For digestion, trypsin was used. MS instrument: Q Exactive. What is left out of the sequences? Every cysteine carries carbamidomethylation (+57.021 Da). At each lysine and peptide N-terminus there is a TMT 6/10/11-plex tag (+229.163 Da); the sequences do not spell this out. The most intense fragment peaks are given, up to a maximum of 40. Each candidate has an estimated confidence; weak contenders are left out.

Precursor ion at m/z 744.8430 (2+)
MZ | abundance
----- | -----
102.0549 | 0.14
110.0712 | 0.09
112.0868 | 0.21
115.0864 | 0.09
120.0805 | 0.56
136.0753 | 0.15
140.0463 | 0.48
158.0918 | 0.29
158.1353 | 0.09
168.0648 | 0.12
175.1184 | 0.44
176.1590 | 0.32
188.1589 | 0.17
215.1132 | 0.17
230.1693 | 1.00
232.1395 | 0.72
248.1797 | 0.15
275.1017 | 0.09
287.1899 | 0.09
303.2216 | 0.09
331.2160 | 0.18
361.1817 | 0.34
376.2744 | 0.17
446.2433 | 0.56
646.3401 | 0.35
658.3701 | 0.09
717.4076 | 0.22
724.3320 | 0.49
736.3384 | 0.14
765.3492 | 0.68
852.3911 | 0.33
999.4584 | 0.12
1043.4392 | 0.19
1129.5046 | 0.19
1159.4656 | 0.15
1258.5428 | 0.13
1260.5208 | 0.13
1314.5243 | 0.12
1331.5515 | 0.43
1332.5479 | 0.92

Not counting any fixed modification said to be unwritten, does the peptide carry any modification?
None.

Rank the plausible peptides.
TDYDAGFEEGR (confidence 0.99)

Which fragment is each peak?
175.1184 y1, 232.1395 y2, 361.1817 y3, 765.3492 y7, 1043.4392 y9, 331.2160 b1, 446.2433 b2, 724.3320 b4, 852.3911 b6, 999.4584 b7, 158.0918 y1-NH3, 215.1132 y2-NH3, 303.2216 a1, 102.0549 Imm-E, 112.0868 Imm-R-NH3, 120.0805 Imm-F, 136.0753 Imm-Y, 230.1693 tag ion

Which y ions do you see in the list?
y1, y2, y3, y7 and y9.

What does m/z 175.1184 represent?
The annotation at m/z 175.1184 is y1, which stands for the last residue (R), charge 1+.